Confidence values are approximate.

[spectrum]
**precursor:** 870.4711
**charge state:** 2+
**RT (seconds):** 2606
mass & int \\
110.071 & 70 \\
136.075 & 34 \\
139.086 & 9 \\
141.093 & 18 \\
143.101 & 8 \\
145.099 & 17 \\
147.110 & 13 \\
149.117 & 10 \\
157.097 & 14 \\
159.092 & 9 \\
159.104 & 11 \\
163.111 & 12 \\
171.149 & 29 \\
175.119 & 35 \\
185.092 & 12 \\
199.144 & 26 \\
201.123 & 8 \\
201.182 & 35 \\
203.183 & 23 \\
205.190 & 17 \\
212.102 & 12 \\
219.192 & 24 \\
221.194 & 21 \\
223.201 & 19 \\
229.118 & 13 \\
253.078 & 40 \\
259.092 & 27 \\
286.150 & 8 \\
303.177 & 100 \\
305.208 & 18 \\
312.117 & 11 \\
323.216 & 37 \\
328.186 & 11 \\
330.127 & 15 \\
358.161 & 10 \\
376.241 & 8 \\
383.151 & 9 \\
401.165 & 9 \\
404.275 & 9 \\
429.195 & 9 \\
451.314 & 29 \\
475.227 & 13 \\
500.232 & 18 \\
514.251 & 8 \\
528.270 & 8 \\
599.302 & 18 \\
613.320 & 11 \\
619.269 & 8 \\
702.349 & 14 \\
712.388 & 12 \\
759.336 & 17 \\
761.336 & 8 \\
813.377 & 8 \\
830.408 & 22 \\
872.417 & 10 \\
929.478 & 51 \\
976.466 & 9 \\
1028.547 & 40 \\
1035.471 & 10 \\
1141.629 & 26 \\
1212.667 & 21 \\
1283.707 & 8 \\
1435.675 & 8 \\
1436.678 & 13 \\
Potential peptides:
1. VVEEAALVVQNIGDQR (99%)
Modifications: none
Monoisotopic mass: 1738.9214 Da
Backbone bonds with an ion: 12 of 15
Order not fixed by the main ion series: N11-I12, G13-D14
Peak assignments:
175.119	y1
303.177	y2
475.227	y4
702.349	y6
830.408	y7
929.478	y8
1028.547	y9
1141.629	y10
1212.667	y11
1283.707	y12
199.144	b2
328.186	b3
528.270	b5
599.302	b6
712.388	b7
286.150	y2-NH3
813.377	y7-NH3
171.149	a2
312.117	internal EEA-H2O
330.127	internal EEA
358.161	internal VEE
401.165	internal EEAA
429.195	internal VEEA

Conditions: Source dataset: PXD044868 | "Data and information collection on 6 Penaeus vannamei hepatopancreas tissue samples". In terms of species, the sample is from Penaeus vannamei. Sample details: material: hepatopancreas; treatment: white spot syndrome virus infection; time: 12 h post infection. Cleavage enzyme: trypsin. Which instrument? Q Exactive HF.